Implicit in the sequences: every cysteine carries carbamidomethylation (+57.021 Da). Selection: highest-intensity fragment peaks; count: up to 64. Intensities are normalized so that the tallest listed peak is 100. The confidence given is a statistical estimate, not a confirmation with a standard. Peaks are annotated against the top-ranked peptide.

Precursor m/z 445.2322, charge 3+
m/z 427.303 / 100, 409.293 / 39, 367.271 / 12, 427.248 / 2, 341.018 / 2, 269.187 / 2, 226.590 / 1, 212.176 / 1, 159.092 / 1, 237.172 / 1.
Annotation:
159.092: imm. W
Best match: LNWASLSSGDKR (prob. 60%) / something else (prob. 40%)
Precursor neutral mass: 1332.675 Da

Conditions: The origin of the sample is Arabidopsis thaliana. Proteolysis: trypsin. How were the spectra acquired? On Orbitrap Exploris 240, using HCD.